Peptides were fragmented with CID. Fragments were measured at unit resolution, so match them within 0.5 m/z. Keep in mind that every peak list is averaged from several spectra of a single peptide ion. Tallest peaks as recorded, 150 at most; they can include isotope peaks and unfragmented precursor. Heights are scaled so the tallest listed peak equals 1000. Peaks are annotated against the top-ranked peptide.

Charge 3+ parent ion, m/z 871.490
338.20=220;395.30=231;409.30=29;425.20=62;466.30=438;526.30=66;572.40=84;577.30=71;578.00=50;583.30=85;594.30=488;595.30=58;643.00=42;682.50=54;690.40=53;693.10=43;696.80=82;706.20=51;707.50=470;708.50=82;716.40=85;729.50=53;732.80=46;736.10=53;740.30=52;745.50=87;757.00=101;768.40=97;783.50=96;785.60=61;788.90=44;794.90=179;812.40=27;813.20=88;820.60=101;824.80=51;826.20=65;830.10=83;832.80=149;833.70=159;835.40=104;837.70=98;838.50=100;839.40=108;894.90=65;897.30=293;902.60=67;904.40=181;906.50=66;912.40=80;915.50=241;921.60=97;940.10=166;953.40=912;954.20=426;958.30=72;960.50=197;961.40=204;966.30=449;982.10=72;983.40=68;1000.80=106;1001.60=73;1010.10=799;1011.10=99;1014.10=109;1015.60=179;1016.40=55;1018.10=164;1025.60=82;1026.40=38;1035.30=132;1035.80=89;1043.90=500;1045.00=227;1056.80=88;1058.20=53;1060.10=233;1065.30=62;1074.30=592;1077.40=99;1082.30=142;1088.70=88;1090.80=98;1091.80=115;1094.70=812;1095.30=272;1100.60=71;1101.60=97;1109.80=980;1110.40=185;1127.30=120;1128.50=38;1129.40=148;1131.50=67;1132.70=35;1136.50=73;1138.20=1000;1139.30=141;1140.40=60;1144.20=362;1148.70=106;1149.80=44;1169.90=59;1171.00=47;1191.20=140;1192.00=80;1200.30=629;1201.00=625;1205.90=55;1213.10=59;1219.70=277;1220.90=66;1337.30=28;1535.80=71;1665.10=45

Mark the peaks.
y2+ at 338.20; y3+ at 395.30; y4+ at 466.30; b5+ at 526.30; y5-NH3+ at 577.30; b6+ at 583.30; y5+ at 594.30; y5+ isotope at 595.30; b7+ at 682.50; y6-NH3+ at 690.40; y12++ at 693.10; y6+ at 707.50; y6+ isotope at 708.50; y14++ at 757.00; b16++ at 768.40; b8+ at 783.50; y7+ at 820.60; b18++ at 897.30; y17-H2O++ at 906.50; y17++ at 915.50; b19++ at 953.40; y18++ at 966.30; b20++ at 1010.10; y19++ at 1015.60; y20++ at 1043.90; b21-H2O++ at 1065.30; b21++ at 1074.30; y21++ at 1094.70; b22++ at 1109.80; b23-H2O++ at 1129.40; b23++ at 1138.20; y22++ at 1144.20; y10+ at 1148.70; y10+ isotope at 1149.80; y23++ at 1201.00; b24++ at 1219.70; b16+ at 1535.80; b17+ at 1665.10

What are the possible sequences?
- LVLVTGVTGFIGAHVAEQLLQAGYR, 99%

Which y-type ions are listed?
y2, y3, y4, y5, y6, y7, y10, y12, y14, y17, y18, y19, y20, y21, y22 and y23.

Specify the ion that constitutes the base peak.
Peak at m/z 1138.20, assigned b23++: the first 23 residues (LVLVTGVTGFIGAHVAEQLLQAG), charge 2+.